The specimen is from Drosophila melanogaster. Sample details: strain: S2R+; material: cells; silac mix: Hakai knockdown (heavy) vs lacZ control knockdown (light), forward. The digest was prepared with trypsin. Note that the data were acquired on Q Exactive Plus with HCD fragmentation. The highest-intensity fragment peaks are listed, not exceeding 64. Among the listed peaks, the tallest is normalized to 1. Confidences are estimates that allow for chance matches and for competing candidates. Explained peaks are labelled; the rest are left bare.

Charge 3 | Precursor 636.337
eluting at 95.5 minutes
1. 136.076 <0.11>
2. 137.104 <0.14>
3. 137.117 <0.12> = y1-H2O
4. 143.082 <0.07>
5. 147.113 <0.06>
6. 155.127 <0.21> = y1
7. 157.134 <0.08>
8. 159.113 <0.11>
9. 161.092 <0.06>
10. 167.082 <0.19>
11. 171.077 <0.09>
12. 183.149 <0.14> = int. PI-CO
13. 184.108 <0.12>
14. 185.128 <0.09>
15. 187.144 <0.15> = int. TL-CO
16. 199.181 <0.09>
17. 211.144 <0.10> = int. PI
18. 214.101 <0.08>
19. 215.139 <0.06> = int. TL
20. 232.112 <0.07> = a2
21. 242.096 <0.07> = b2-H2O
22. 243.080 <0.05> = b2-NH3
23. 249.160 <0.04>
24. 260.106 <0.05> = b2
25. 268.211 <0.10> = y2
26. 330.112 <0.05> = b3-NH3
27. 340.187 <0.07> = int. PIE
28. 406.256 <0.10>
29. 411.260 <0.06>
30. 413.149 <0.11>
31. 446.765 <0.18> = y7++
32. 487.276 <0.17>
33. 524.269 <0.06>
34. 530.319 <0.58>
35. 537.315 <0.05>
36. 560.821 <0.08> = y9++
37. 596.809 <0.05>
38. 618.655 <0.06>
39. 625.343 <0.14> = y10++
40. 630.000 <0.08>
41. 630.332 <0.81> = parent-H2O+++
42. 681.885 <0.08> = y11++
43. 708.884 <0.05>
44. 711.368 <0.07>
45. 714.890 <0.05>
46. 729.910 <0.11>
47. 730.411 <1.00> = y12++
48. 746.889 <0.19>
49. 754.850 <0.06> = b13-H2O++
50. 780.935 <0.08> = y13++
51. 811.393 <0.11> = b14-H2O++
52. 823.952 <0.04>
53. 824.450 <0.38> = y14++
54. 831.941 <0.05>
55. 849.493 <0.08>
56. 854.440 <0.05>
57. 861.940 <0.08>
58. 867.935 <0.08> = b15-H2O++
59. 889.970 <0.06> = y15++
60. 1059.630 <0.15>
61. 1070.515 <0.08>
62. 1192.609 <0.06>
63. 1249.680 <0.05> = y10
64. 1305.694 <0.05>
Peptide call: QMSTPIELDDR[+10.0083]ETLIK[+8.0142]
How sure: very high
Monoisotopic mass: 1905.9836 Da
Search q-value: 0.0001
Protein's organism: Drosophila melanogaster
Precursor neutral mass: 1905.989 Da
Order taken from the database: L8-D9, D10-L14